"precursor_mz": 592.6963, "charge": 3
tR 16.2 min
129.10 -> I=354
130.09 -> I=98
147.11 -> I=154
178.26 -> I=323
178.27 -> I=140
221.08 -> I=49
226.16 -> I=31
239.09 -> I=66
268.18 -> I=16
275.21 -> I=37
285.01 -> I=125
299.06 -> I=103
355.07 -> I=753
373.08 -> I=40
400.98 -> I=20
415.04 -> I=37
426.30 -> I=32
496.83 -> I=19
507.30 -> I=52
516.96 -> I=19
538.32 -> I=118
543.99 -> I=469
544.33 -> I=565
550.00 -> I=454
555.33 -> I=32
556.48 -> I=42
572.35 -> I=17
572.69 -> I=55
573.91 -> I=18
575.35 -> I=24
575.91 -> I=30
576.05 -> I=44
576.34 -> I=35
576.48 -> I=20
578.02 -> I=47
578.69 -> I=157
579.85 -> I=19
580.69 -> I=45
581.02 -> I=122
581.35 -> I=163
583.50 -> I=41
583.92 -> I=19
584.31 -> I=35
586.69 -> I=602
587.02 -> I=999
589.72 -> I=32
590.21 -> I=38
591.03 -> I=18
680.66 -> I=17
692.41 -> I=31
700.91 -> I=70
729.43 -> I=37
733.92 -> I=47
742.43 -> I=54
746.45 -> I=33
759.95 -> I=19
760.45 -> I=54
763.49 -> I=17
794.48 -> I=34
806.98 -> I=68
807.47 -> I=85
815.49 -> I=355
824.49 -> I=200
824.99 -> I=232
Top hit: KRRWMVRKMKTKK, confident
PTMs: none
Molecular formula: C78H142N28O15S2
Calculated mass: 1775.0651 Da
Error: +1.1 ppm
Intensity explained: 49%
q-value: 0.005
Taxon: Homo sapiens
Precursor neutral mass: 1775.067 Da
Stretches of unproven order: R3-W4, M5-R7, K8-K10
Peak annotations: 147.11 y1, 275.21 y2, 763.49 y6, 575.35 y9^2+, 746.45 y11^2+, 824.49 y12^2+, 550.00 y12^3+, 507.30 b7^2+, 700.91 b10^2+, 815.49 b12^2+, 129.10 y1-18, 130.09 y1-17, 268.18 b2-17, 692.41 b10-17^2+, 742.43 b11-18^2+, 806.98 b12-17^2+, 586.69 parent-18^3+, 587.02 parent-17^3+, 807.47 b12-17^2+ isotope, 824.99 y12^2+ isotope

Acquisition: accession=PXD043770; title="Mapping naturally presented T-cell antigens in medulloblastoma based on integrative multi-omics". Organism(s): Homo sapiens. Recorded for this sample: material: brain tumor tissue; clinical group: medulloblastoma; extract: HLA class II immunoprecipitation (Tü39 and L243). No enzymatic digestion preceded the measurement of these peptides. Fragmentation was carried out by HCD, with Orbitrap Fusion Lumos as the instrument.